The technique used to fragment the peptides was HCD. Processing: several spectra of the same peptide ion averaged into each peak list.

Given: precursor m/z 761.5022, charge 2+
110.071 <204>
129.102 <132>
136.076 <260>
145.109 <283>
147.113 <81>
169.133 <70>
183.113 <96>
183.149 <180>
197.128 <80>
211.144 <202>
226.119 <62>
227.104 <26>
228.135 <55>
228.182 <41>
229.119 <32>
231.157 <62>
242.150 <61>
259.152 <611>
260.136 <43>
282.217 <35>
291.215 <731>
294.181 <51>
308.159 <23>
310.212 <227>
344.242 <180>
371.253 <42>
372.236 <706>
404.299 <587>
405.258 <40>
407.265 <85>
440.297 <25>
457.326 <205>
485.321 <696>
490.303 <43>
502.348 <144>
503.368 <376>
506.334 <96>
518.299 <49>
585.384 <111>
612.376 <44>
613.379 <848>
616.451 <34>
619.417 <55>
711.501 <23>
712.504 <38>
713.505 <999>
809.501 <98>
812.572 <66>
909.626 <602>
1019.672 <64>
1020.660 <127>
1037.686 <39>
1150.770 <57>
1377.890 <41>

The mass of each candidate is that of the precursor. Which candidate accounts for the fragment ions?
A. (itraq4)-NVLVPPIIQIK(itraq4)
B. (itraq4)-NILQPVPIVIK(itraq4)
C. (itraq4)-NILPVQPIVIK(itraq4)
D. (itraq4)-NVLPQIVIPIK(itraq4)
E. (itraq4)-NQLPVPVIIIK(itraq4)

Option: B; peptide: (itraq4)-NILQPVPIVIK(itraq4).

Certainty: very strong
Identified fragments:
145.109: tag ion
169.133: internal PV-CO
183.149: internal PI-CO
197.128: internal PV
211.144: internal PI
226.119: internal QP
231.157: a1
242.150: internal LQ
259.152: b1
291.215: y1
294.181: internal PVP
310.212: internal VPI
344.242: a2
372.236: b2
404.299: y2
407.265: internal PVPI
457.326: a3
485.321: b3
503.368: y3
506.334: internal PVPIV
585.384: a4
613.379: b4
616.451: y4
619.417: internal PVPIVI
713.505: y5
809.501: b6
812.572: y6
909.626: y7
1020.660: y8-NH3
1037.686: y8
1150.770: y9